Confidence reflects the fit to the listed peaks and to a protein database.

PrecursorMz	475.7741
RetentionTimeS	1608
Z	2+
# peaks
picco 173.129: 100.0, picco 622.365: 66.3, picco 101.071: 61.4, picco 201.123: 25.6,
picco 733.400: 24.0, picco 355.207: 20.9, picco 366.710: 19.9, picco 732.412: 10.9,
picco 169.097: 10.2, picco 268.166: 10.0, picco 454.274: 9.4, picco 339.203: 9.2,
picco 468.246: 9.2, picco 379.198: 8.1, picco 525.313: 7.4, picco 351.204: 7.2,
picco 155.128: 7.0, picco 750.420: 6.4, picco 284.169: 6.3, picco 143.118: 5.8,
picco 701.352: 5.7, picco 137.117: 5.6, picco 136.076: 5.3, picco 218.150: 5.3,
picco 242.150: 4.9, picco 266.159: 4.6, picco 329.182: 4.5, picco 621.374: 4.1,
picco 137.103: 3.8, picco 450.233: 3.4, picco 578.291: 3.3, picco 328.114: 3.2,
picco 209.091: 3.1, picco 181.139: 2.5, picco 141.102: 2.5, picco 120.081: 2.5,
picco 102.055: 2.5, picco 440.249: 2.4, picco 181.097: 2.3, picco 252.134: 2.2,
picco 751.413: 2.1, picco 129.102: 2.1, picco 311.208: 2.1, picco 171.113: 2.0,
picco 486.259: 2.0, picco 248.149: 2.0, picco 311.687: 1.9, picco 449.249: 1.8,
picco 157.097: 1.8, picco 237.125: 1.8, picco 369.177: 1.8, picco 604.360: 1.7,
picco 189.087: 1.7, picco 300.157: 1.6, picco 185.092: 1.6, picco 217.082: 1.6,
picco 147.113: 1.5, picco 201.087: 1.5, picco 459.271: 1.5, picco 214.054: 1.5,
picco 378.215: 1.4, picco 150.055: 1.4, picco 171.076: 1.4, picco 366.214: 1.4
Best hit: SLQPAVAEK[Label:13C(6)15N(2)]
Certainty: 99%
PTMs: a heavy SILAC label on K9 | Formula: C35[13C]6H71N9[15N]2O14 | Calculated mass: 949.5324 Da | Explained intensity: 82% | Bonds covered: 7 of 8 | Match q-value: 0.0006 | From protein: Nuclear pore complex protein Nup214 (NUP214, P35658) | Protein positions: 683-691 | Species: Homo sapiens | Neutral mass: 949.534 Da | Residues the ladder does not order: S1-L2
Annotation: {"101.071": "imm. Q", "102.055": "imm. E", "137.117": "y1-H2O", "141.102": "int PA-CO", "143.118": "int AV-CO", "155.128": "y1", "169.097": "int PA", "171.113": "int AV", "173.129": "a2", "201.087": "int AE", "201.123": "b2", "242.150": "int LQ", "266.159": "y2-H2O", "268.166": "int PAV", "284.169": "y2", "300.157": "int VAE", "311.687": "y6²⁺", "329.182": "b3", "339.203": "int LQP", "355.207": "y3", "366.710": "y7-H2O²⁺", "454.274": "y4", "468.246": "int PAVAE", "525.313": "y5", "604.360": "y6-H2O", "622.365": "y6", "732.412": "y7-H2O", "733.400": "y7-NH3", "750.420": "y7"}

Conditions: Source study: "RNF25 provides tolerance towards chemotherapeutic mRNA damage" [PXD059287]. Derived from Homo sapiens. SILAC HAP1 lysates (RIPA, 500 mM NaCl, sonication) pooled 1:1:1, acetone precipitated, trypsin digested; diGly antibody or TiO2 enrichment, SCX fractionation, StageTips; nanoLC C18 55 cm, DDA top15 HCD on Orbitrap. Enzymatic digestion was performed using trypsin. Recorded with HCD fragmentation (instrument: Q Exactive Plus).